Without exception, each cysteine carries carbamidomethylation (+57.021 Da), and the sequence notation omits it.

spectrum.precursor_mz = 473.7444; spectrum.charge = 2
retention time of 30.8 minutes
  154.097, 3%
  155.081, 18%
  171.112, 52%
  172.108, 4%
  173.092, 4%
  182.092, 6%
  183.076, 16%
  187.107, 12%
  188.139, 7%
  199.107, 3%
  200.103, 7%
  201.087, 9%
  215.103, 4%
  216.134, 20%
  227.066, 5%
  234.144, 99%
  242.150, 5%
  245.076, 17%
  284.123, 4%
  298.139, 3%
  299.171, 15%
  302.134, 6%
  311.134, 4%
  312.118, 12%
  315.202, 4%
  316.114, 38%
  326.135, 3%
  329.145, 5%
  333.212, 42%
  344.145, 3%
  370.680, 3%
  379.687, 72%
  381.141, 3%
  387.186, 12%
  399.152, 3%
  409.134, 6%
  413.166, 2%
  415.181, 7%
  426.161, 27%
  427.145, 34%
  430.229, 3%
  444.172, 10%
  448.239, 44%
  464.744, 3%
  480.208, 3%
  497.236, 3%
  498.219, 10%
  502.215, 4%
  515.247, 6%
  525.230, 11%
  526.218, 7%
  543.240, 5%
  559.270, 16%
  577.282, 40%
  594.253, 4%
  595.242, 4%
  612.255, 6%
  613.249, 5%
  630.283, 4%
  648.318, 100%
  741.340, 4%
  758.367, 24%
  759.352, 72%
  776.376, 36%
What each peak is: 234.144: y2 +SK | 333.212: y3 +V | 448.239: y4 +D | 577.282: y5 +E | 648.318: y6 +A | 776.376: y7 +Q | 171.112: b2 +GL | 299.171: b3 +Q | 216.134: y2-H2O | 315.202: y3-H2O | 430.229: y4-H2O | 559.270: y5-H2O | 758.367: y7-H2O | 759.352: y7-NH3 | 379.687: y7-H2O++ | 464.744: precursor-H2O++ | 172.108: int. QA-CO | 173.092: int. AE-CO | 183.076: int. AE-H2O | 187.107: int. VS | 200.103: int. QA | 201.087: int. AE | 215.103: int. DV | 227.066: int. ED-H2O | 242.150: int. LQ | 245.076: int. ED | 284.123: int. DVS-H2O | 302.134: int. DVS | 311.134: int. QAE-H2O | 316.114: int. AED | 326.135: int. EDV-H2O | 329.145: int. QAE | 344.145: int. EDV | 415.181: int. AEDV | 444.172: int. QAED
Possible identities:
  GLQAEDVSK: 99%
Elemental formula: C39H67N11O16
Calculated monoisotopic mass: 945.4767 Da
Intensity explained: 79%
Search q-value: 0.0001
From protein: Probable cold-shock protein (PA1159, Q9I4H8)
Species: Pseudomonas aeruginosa
Precursor neutral mass: 945.474 Da
Order not fixed by the main ion series: G1-L2, S8-K9

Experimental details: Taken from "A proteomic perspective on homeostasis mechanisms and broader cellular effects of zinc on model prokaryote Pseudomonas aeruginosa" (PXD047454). In terms of species, the sample is from Pseudomonas aeruginosa PAO1. Recorded for this sample: material: cells; medium: M9 minimal medium; time: 16 h (mid-log phase). The sample was digested using trypsin. The instrument was Q Exactive.